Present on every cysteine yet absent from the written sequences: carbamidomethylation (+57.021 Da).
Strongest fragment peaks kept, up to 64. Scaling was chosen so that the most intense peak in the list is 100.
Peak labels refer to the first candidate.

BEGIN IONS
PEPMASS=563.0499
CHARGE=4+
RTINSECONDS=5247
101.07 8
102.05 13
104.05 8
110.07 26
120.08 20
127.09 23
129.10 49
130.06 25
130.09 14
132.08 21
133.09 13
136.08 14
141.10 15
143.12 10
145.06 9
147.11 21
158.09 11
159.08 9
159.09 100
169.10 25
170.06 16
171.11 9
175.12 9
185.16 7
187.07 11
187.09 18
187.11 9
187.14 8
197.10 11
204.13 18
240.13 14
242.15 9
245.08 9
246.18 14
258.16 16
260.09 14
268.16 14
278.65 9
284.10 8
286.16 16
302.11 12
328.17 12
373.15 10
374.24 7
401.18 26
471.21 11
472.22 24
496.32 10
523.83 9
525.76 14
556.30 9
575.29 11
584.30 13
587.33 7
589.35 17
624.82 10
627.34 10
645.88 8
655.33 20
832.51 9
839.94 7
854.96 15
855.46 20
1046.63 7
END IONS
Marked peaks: y(1) +K at 147.11, y(2) +V at 246.18, y(4) +HI at 496.32, y(7) +AHK at 832.51, y(9) +TL at 1046.63, y(9)++ at 523.83, y(10)++ +M at 589.35, y(11)++ +L at 645.88, y(15)++ at 839.94, b(2) +VW at 286.16, b(3) +D at 401.18, b(4) +A at 472.22, y(1)-H2O at 129.10, y(1)-NH3 at 130.09, a(2) at 258.16, SGD internal at 260.09, WDA internal at 373.15, imm E at 102.05, imm M at 104.05, imm H at 110.07, imm W at 159.09
Interpretation: VWDAVSGDELMTLAHKHIVK [very high]
Elemental formula: C101H161N27O29S
Calculated monoisotopic mass: 2248.1674 Da
Mass error: +1.4 ppm
Intensity explained: 43%
Bond coverage: 11 of 19
Species: Mus musculus
Precursor neutral mass: 2248.170 Da

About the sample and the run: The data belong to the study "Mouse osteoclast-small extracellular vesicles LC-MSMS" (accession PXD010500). The sample was prepared from Mus musculus. Experimental condition: strain: RAW264.7; material: small extracellular vesicles from maturing osteoclasts; treatment: RANKL 100 ng/mL and M-CSF 10 ng/mL; medium: alpha-MEM with 10% FBS; extract: 100,000 g pellet, tryptic digest. The proteins underwent trypsin digestion. Run on Q Exactive.